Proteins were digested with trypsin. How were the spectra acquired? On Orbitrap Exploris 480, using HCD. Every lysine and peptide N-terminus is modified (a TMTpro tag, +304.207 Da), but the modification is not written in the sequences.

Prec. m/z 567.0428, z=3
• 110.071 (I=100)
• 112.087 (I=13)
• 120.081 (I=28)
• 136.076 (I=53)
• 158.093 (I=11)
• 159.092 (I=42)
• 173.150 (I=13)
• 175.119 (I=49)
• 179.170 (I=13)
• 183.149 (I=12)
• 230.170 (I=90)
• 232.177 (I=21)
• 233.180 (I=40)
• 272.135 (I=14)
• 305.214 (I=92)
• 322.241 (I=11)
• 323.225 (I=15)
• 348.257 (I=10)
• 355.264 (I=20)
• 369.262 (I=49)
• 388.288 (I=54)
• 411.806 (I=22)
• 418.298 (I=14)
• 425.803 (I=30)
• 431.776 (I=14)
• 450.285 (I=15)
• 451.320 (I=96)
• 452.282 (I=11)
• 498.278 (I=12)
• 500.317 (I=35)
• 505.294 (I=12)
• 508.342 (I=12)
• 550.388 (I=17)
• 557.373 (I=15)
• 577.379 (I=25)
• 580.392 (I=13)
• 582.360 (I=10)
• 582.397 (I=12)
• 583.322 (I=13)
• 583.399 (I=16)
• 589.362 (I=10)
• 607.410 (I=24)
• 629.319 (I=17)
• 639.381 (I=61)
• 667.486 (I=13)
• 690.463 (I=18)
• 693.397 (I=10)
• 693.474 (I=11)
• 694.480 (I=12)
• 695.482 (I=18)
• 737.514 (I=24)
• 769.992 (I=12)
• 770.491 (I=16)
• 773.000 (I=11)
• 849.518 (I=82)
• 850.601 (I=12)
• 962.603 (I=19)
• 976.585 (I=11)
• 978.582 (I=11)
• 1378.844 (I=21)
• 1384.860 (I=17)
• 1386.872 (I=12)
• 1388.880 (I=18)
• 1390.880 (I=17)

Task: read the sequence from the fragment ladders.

Neutral precursor mass: 1698.107 Da, from m/z 567.0428 at charge 3+.

y series, read from the C-terminus, starting from water plus a proton (19.018):
y1 451.320: +432.302 = K(+304.21)
y2 582.360: +131.040 = M
y3 639.381: +57.021 = G
y5 849.518: +210.137 = tentatively L/I + P, order unknown
y6 962.603: +113.085 = L/I
From the final y ion to the whole peptide (MH+): 736.51 = K(+304.21) with the terminal +304.21

Starting from a proton (1.007), the b series reads from the N-terminus:
b1 737.514: +736.507 = K(+304.21) with the terminal +304.21
b2 850.601: +113.087 = L/I

Putting the steps together: KL[210.137]GMK. This is not a full sequence. L is written for L/I.

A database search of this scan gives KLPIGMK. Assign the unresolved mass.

PI weighs 210.137, for the gap of 210.137.
The whole peptide comes to 1698.105 Da, against 1698.107 measured.

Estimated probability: 99%
Fragment assignments:
451.32	y1
305.21	cleaved tag
849.52	y5
639.38	y3
369.26	b1^2+
425.80	b2^2+
737.51	b1
962.60	y6
850.60	b2
582.36	y2